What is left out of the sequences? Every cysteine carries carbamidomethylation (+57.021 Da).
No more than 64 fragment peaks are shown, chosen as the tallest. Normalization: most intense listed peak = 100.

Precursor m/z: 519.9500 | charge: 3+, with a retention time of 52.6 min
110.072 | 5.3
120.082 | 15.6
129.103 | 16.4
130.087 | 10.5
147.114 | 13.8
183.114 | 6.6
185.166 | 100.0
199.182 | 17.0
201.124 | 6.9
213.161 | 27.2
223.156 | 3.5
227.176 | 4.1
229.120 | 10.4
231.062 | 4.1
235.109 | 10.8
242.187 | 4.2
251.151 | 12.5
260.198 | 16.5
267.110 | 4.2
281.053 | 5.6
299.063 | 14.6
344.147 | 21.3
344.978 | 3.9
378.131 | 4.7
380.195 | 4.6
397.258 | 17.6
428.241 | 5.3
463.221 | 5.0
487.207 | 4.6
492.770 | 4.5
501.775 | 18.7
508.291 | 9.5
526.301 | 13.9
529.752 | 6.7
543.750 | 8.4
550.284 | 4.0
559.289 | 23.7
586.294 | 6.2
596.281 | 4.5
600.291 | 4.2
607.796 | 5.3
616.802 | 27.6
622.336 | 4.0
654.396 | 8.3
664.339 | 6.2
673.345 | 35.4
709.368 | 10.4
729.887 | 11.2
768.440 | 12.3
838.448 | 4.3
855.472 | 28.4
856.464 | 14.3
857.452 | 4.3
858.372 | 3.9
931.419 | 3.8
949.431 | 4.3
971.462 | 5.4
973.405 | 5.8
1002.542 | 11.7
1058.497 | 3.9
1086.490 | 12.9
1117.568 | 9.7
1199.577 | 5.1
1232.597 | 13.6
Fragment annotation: a2 (185.17) | y11^2 (673.35) | y7 (855.47) | y10^2 (616.80) | b2 (213.16) | y9^2 (559.29) | int. IDD (344.15) | y8^2 (501.78) | y3 (397.26) | int. LI-CO (199.18) | y2 (260.20) | y1-H2O (129.10) | F immonium (120.08) | y4 (526.30) | y1 (147.11) | y10 (1232.60) | int. HL (251.15) | y6 (768.44) | y8 (1002.54) | y12^2 (729.89) | int. FS (235.11) | y1-NH3 (130.09) | int. ID (229.12) | y9 (1117.57) | y4-H2O (508.29) | y5 (654.40) | int. ID-CO (201.12) | y11-H2O^2 (664.34) | H immonium (110.07) | y7^2 (428.24) | y10-H2O^2 (607.80) | int. DDF (378.13) | int. EHL (380.20) | y8-H2O^2 (492.77) | y7-NH3 (838.45) | y2-H2O (242.19) | int. EH (267.11) | int. LI (227.18) | int. DD (231.06) | y9-H2O^2 (550.28) | int. HL-CO (223.16)
What it could be:
1) VLIDDFSNKEHLK [firm]
Molecular formula: C70H112N18O22
Backbone bonds with an ion: 12 of 12
Organism: Homo sapiens
Residues whose order the peaks leave open: none

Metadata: The sample originates from Homo sapiens. How were the ions fragmented? By HCD.